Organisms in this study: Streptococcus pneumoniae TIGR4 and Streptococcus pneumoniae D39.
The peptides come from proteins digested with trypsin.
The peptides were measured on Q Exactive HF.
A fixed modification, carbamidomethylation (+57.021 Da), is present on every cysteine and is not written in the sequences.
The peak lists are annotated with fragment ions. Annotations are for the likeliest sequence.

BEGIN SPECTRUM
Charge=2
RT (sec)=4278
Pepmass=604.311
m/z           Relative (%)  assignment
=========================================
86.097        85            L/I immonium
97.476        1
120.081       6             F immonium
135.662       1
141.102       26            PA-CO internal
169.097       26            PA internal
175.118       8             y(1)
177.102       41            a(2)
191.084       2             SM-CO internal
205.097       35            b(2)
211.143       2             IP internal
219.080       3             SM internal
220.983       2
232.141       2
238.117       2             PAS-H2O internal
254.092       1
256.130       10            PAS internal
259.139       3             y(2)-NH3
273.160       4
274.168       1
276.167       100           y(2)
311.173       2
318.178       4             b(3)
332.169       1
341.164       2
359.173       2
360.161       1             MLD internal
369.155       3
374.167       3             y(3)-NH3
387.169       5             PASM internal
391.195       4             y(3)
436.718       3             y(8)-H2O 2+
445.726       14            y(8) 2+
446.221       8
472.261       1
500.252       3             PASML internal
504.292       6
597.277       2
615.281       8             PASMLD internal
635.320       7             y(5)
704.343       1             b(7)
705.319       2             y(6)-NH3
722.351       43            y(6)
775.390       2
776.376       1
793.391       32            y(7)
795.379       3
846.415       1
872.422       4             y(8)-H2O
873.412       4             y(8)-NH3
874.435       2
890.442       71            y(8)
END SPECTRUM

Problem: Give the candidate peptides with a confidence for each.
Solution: GFIPASMLDTR - very high, 99%

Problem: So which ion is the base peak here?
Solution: Assignment for m/z 276.167: y(2), i.e. the last 2 residues (TR), charge 1+.